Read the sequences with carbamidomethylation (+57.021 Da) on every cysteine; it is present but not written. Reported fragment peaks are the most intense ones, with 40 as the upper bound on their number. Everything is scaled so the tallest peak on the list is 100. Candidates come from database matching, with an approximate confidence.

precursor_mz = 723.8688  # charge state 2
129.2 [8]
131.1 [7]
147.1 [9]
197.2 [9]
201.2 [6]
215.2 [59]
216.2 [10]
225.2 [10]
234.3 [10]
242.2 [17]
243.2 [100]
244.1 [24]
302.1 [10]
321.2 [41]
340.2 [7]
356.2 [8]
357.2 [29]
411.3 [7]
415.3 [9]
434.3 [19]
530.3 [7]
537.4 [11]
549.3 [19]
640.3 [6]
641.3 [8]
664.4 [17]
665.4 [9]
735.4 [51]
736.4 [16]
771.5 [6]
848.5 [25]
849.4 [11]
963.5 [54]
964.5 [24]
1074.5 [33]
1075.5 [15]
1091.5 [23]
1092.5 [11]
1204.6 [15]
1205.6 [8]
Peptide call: LEIQDIADDISSK (very high)
Formula: C61H103N15O25; Monoisotopic mass: 1445.7250 Da; Neutral mass: 1445.723 Da; Order taken from the database: L1-E2
Peak labels:
ion	m/z
b2	243.2
a2	215.2
y9	963.5
y7	735.4
y3	321.2
y10-NH3	1074.5
y8	848.5
y9 13C	964.5
y10	1091.5
y5	549.3
y4	434.3
y6	664.4
y7 13C	736.4
y11	1204.6
y10-NH3 13C	1075.5
y10-H2O++	537.4
y10 13C	1092.5
y8 13C	849.4
y2	234.3
b2-H2O	225.2
y1	147.1
y6 13C	665.4
y1-H2O	129.2
y11 13C	1205.6
b3	356.2

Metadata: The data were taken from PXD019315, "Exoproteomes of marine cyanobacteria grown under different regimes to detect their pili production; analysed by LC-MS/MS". Sample organism: Synechococcus sp. The sample: strain: WH7803; genotype: wild type; medium: ASW medium. The protease here was trypsin. The measurements used Orbitrap Fusion as the mass spectrometer and HCD for fragmentation. MS2 resolution: low (0.5 m/z tolerance).